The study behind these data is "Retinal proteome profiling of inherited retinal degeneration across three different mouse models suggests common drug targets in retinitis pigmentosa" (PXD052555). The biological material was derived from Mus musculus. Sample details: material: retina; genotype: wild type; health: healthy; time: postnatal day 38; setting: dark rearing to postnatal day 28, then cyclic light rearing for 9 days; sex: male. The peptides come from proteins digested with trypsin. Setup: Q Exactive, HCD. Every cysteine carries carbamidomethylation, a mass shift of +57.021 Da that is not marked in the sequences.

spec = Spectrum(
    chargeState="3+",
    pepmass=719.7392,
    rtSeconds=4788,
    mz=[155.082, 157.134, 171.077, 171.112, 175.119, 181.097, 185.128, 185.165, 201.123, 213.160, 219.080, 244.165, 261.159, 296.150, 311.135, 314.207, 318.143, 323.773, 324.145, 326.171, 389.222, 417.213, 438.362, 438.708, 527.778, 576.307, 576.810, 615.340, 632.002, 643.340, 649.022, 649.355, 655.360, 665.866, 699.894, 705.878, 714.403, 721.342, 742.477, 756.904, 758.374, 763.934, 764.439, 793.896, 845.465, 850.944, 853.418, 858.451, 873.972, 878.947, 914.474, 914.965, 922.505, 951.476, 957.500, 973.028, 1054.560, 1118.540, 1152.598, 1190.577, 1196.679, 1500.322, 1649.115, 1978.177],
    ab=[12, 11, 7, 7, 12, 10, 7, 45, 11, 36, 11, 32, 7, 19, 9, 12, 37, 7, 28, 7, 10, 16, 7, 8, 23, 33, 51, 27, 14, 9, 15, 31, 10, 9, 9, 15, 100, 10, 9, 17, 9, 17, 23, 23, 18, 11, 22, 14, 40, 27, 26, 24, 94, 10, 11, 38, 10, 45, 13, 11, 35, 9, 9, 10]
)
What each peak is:
665.866	y11^2
714.403	y12^2 +P
763.934	y13^2 +V
845.465	y14^2 +Y
873.972	y15^2 +G
922.505	y16^2 +P
615.340	y16^3
973.028	y17^2 +T
649.022	y17^3
213.160	b2 +LV
314.207	b3 +T
185.165	a2
318.143	internal PGY
417.213	internal PGYV
649.355	y17^3+i
764.439	y13^2+i
Shortlist:
1. LVTPGYVPTEQDVLRSRVK (0.90)
Modified residues: none
Formula: C96H161N27O29
Monoisotopic mass: 2156.1954 Da
Error: +0.2 ppm
Matched intensity: 43%
Bond coverage: 7 of 18
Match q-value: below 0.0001
Protein match: Guanine nucleotide-binding protein G(t) subunit alpha-1 (Gnat1, P20612)
Protein's organism: Mus musculus
Stretches of unproven order: L1-V2, T9-K19